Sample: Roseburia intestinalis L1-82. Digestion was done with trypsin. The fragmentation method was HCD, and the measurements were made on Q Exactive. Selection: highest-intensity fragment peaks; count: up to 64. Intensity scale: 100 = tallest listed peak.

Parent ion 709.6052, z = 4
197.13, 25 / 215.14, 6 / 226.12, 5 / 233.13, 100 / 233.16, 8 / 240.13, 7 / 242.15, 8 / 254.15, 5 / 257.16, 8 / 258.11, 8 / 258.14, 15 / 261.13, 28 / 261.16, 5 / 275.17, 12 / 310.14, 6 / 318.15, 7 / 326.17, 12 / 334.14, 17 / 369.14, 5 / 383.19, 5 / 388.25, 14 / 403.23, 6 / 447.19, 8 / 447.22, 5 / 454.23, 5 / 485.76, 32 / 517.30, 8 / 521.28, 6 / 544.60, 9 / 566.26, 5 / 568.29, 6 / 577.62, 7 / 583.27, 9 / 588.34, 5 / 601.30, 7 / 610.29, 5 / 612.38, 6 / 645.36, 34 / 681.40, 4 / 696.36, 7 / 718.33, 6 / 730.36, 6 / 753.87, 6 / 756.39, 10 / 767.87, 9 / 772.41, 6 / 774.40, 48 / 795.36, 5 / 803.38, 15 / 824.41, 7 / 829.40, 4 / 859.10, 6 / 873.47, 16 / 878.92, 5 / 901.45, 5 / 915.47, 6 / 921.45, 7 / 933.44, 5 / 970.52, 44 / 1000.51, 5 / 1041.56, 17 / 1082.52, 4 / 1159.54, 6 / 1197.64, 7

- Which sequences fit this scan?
  M(ox)LGEFLEDGKHIDHGVAPVEGAELQK (99%)

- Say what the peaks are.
  275.17  y2 +QK
388.25  y3 +L
517.30  y4 +E
588.34  y5 +A
645.36  y6 +G
774.40  y7 +E
873.47  y8 +V
970.52  y9 +P
485.76  y9^2
1041.56  y10 +A
521.28  y10^2
1197.64  y12 +GV
1000.51  y19^2
859.10  y24^3
261.13  b2 +M(ox)L
318.15  b3 +G
447.19  b4 +E
933.44  b17^2
257.16  y2-18
258.14  y2-17
756.39  y7-18
197.13  b2-64
254.15  b3-64
383.19  b4-64
233.13  a2
233.16  internal FL-28
242.15  internal LQ
258.11  internal EGA
261.16  internal FL
326.17  internal PVE
334.14  internal GEF
447.22  internal LGEF
454.23  internal PVEGA
583.27  internal PVEGAE

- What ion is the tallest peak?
  The peak at m/z 233.13 is the ion a2, which here means the first 2 residues (ML), charge 1+, minus CO.

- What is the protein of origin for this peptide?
  SseB protein N-terminal domain-containing protein (RIL182_03426, C7G8I3), residues 265 to 290.